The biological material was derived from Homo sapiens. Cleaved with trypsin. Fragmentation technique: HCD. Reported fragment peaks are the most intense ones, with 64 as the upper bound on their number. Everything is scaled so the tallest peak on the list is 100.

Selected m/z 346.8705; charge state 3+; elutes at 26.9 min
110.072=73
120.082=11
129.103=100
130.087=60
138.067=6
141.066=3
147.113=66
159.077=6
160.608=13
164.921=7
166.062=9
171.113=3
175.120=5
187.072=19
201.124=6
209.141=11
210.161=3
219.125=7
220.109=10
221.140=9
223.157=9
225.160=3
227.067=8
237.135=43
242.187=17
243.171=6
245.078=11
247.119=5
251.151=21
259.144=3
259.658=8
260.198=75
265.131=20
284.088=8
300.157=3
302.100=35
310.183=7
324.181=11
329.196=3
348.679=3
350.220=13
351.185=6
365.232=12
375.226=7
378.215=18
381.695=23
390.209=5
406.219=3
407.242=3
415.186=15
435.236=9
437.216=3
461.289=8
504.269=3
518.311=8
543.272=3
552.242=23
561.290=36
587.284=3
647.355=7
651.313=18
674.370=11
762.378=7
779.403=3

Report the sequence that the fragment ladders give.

Since the precursor at m/z 346.8705 has charge 3+, its neutral mass is 1037.590 Da.

Here is the y series, read from the C-terminus and starting from water plus a proton (19.018):
y1 147.113: +128.095 = K
y2 260.198: +113.085 = L/I
y3 375.226: +115.028 = D
y4 504.269: +129.043 = E
y5 561.290: +57.021 = G
y6 674.370: +113.080 = L/I
The gap from the last y ion to the whole peptide (MH+) is 364.23, which corresponds to an unassigned stretch

b series, N-terminal residue first, counted from a proton (1.007):
b 365.232: +364.225 = an unassigned stretch
b 779.403: +414.171 = an unassigned stretch
MH+ minus water minus the last b ion: 241.18 = a gap that may be K + L/I (this step gives no order)

Reading, N- to C-terminus: (364.225 Da)LGEDLK (unresolved stretches are given as masses). L is written for L/I.

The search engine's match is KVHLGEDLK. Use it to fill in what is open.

KVH accounts for the 364.225 gap (calc. 364.222).
Total: 1037.587 Da calculated, 1037.590 Da from the precursor.

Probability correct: 0.99
Fragment ions: 147.113 y1, 260.198 y2, 375.226 y3, 504.269 y4, 561.290 y5, 674.370 y6, 406.219 y7^2, 365.232 b3, 779.403 b7, 390.209 b7^2, 129.103 y1-H2O, 130.087 y1-NH3, 242.187 y2-H2O, 243.171 y2-NH3, 543.272 y5-H2O, 210.161 b2-H2O, 461.289 b4-NH3, 518.311 b5-NH3, 259.658 b5-NH3^2, 647.355 b6-NH3, 324.181 b6-NH3^2, 762.378 b7-NH3, 381.695 b7-NH3^2, 159.077 internal-GE-CO, 171.113 internal-LG, 187.072 internal-GE, 209.141 internal-VH-CO, 223.157 internal-HL-CO, 227.067 internal-ED-H2O, 237.135 internal-VH, 245.078 internal-ED, 251.151 internal-HL, 284.088 internal-GED-H2O, 300.157 internal-LGE, 302.100 internal-GED, 350.220 internal-VHL, 407.242 internal-VHLG, 415.186 internal-LGED, 437.216 internal-HLGE, 110.072 imm H